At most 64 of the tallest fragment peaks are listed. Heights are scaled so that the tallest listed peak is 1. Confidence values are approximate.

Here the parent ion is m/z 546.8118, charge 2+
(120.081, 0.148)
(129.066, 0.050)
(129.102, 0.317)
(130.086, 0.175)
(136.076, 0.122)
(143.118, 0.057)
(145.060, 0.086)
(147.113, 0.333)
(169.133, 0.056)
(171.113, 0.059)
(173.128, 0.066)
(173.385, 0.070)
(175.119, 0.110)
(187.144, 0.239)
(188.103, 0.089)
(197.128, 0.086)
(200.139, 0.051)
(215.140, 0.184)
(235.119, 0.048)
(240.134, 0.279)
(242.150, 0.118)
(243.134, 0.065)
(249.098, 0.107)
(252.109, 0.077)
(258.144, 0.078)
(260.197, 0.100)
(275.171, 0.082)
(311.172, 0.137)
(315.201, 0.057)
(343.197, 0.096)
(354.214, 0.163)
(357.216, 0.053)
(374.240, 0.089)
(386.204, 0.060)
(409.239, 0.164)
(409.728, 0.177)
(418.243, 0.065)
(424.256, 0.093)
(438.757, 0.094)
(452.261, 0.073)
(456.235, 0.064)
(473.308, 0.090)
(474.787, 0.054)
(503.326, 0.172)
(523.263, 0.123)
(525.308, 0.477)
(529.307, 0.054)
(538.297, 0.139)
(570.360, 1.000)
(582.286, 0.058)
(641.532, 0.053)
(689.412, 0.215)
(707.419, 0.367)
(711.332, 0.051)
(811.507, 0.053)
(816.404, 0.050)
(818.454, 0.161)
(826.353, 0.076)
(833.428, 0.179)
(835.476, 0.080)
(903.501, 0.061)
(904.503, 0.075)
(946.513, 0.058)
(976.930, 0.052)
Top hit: [Carbamyl]-TIQHPVNIK
ID confidence: 0.90
Modifications: carbamylation on the N-terminus
Precursor mass error: +0.3 ppm
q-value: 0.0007
Neutral mass: 1091.609 Da
What each peak is:
(120.081, 0.148) <unassigned>
(129.066, 0.050) <unassigned>
(129.102, 0.317) <y1-18>
(130.086, 0.175) <y1-17>
(136.076, 0.122) <unassigned>
(143.118, 0.057) <unassigned>
(145.060, 0.086) <b1>
(147.113, 0.333) <y1>
(169.133, 0.056) <int(PV-28)>
(171.113, 0.059) <unassigned>
(173.128, 0.066) <unassigned>
(173.385, 0.070) <unassigned>
(175.119, 0.110) <unassigned>
(187.144, 0.239) <unassigned>
(188.103, 0.089) <unassigned>
(197.128, 0.086) <int(PV)>
(200.139, 0.051) <unassigned>
(215.140, 0.184) <unassigned>
(235.119, 0.048) <int(HP)>
(240.134, 0.279) <b2-18>
(242.150, 0.118) <int(IQ)>
(243.134, 0.065) <unassigned>
(249.098, 0.107) <unassigned>
(252.109, 0.077) <unassigned>
(258.144, 0.078) <b2>
(260.197, 0.100) <y2>
(275.171, 0.082) <unassigned>
(311.172, 0.137) <int(PVN)>
(315.201, 0.057) <unassigned>
(343.197, 0.096) <unassigned>
(354.214, 0.163) <y6^2>
(357.216, 0.053) <y3-17>
(374.240, 0.089) <y3>
(386.204, 0.060) <b3>
(409.239, 0.164) <unassigned>
(409.728, 0.177) <y7-17^2>
(418.243, 0.065) <y7^2>
(424.256, 0.093) <int(PVNI)>
(438.757, 0.094) <unassigned>
(452.261, 0.073) <unassigned>
(456.235, 0.064) <unassigned>
(473.308, 0.090) <y4>
(474.787, 0.054) <y8^2>
(503.326, 0.172) <unassigned>
(523.263, 0.123) <b4>
(525.308, 0.477) <unassigned>
(529.307, 0.054) <unassigned>
(538.297, 0.139) <precursor-17^2>
(570.360, 1.000) <y5>
(582.286, 0.058) <unassigned>
(641.532, 0.053) <unassigned>
(689.412, 0.215) <unassigned>
(707.419, 0.367) <y6>
(711.332, 0.051) <unassigned>
(811.507, 0.053) <unassigned>
(816.404, 0.050) <b7-17>
(818.454, 0.161) <y7-17>
(826.353, 0.076) <unassigned>
(833.428, 0.179) <b7>
(835.476, 0.080) <y7>
(903.501, 0.061) <unassigned>
(904.503, 0.075) <unassigned>
(946.513, 0.058) <b8>
(976.930, 0.052) <unassigned>

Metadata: Enzymatic digestion was performed using trypsin. Spectra were acquired by HCD fragmentation; the instrument was Orbitrap Fusion.